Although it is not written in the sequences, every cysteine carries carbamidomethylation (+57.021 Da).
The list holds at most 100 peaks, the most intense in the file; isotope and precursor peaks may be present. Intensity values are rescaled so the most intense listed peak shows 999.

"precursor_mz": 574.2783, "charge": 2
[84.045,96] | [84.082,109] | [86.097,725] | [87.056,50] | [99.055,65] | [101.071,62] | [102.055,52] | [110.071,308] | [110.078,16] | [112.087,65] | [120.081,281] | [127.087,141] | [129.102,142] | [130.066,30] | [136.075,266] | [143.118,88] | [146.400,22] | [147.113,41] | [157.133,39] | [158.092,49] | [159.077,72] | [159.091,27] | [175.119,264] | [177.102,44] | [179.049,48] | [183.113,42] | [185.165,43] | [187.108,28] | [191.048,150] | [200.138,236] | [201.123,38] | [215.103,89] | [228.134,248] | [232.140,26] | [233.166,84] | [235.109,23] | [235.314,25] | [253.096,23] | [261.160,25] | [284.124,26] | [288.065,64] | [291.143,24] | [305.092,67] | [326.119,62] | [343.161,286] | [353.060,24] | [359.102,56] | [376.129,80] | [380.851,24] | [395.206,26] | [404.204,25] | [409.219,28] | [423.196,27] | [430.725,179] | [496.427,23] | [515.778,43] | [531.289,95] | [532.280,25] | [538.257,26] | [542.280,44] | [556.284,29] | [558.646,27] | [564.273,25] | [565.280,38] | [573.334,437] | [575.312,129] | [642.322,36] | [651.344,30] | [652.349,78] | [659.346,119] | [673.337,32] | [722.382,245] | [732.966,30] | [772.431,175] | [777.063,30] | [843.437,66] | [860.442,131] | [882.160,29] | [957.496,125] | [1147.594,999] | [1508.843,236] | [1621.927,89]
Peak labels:
175.119: y1
232.140: y2
531.289: y5
659.346: y6
772.431: y7
191.048: b1
305.092: b2
376.129: b3
158.092: y1-NH3
642.322: y6-NH3
288.065: b2-NH3
359.102: b3-NH3
542.280: p-CH4SO++
565.280: p-H2O++
84.045: imm. E-H2O
86.097: imm. L/I
87.056: imm. N
101.071: imm. Q
102.055: imm. E
112.087: imm. R-NH3
Leading candidate: [Carbamyl]-M[Oxidation]NALQGIEGR
Chance of being right: 0.90
Molecular formula: C45H78N16O17S
Error: -2.7 ppm
Stretches of unproven order: G6-E8

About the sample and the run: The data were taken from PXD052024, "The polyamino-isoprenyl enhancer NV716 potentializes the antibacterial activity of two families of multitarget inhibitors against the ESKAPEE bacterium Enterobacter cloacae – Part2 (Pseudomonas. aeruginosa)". The sample was obtained from Pseudomonas aeruginosa BWHPSA046. Experimental condition: strain: PAO1; material: total cell lysate; extract: streptavidin enrichment of desthiobiotin-clicked proteins. Proteolysis: trypsin. Which instrument? Q Exactive Plus. Fragments with a clear isotope pattern were recalculated as singly charged ions.